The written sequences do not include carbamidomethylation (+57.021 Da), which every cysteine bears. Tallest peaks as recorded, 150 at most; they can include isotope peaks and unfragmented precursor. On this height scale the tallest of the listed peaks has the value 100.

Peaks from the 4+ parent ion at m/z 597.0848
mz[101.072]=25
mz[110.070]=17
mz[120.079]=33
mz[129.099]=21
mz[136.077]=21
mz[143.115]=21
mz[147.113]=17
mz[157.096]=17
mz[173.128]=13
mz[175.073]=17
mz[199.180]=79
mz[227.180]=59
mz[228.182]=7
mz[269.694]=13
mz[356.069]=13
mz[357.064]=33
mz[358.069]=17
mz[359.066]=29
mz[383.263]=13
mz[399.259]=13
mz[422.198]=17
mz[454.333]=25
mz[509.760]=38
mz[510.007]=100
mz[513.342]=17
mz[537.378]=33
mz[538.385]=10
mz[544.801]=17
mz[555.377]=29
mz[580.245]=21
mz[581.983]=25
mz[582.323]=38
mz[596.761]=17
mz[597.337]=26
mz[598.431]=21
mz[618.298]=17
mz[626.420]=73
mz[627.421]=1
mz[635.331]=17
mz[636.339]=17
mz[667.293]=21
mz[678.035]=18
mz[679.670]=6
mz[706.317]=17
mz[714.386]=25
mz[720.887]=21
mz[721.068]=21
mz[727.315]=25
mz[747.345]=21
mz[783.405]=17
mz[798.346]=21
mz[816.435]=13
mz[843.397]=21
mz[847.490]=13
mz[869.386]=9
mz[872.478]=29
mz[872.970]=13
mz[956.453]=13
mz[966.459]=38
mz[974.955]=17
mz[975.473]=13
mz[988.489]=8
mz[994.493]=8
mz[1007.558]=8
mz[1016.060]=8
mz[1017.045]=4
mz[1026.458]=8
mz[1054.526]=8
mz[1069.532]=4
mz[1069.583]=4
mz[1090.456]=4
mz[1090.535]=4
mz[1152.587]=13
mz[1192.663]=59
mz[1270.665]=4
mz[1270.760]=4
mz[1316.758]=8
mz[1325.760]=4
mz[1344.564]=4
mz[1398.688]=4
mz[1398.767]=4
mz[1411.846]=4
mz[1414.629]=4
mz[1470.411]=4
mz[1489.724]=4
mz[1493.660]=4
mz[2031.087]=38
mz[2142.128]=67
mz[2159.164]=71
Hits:
* LLQSTVPNRPIPIIHCSAGVGR	probable
PTMs: only the fixed ones
Formula: C104H177N33O29S
Explained intensity: 24%
Neutral mass: 2384.310 Da
Peak assignments: imm. Q at 101.072; imm. H at 110.070; a2 at 199.180; y8(2+) at 422.198; y16(3+) at 581.983; y7 at 706.317; y8 at 843.397; y16(2+) at 872.478; y19(2+) at 1016.060; b12 at 1316.758; b13-H2O at 1411.846; y19 at 2031.087; y20-NH3 at 2142.128; y20 at 2159.164

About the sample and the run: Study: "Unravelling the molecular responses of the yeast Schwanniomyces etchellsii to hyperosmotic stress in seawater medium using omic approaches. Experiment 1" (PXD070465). Sample conditions: organism: Schwanniomyces etchellsii; strain: CECT 11406; material: yeast cells. Digestion was done with trypsin. Instrument | TripleTOF 6600+.